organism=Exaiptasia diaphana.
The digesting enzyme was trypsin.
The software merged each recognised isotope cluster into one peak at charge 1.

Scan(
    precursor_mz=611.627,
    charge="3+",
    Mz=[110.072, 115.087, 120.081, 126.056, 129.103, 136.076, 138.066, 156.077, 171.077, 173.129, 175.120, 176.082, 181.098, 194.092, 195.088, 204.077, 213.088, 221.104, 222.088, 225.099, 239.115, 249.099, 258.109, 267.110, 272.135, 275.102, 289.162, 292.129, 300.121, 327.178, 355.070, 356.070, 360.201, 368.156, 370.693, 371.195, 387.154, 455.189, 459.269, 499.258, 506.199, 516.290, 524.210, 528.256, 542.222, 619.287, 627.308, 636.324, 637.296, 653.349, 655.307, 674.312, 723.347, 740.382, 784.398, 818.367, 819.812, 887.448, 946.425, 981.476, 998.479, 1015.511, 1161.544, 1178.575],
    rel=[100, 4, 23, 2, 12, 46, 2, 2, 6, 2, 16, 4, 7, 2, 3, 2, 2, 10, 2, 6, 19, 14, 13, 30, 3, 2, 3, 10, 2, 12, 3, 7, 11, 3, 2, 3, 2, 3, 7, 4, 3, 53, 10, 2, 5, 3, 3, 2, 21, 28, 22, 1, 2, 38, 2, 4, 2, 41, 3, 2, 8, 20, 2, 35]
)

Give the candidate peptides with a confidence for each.
HETSSIYQFSHGVANR
Certainty: 0.99

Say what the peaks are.
y1 = 175.120; y2 = 289.162; y3 = 360.201; y4 = 459.269; y5 = 516.290; y6 = 653.349; y6 2+ = 327.178; y7 = 740.382; y7 2+ = 370.693; y8 = 887.448; y9 = 1015.511; y10 = 1178.575; b2 = 267.110; b3 = 368.156; b4 = 455.189; b5 = 542.222; b6 = 655.307; b7 = 818.367; b8 = 946.425; y2-NH3 = 272.135; y5-NH3 = 499.258; y6-NH3 = 636.324; y9-NH3 = 998.479; y10-NH3 = 1161.544; b2-H2O = 249.099; b5-H2O = 524.210; b6-H2O = 637.296; a2 = 239.115; a6 = 627.308; internal-HG = 195.088; internal-SH = 225.099; internal-YQ = 292.129; immonium H = 110.072; immonium F = 120.081; immonium Y = 136.076

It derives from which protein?
Glutamine synthetase (A0A913X7C7), residues 308 to 323 (shared; other genes: 1).

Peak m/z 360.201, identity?
The ion y3 gives the peak at m/z 360.201; it corresponds to the last 3 residues (ANR), charge 1+.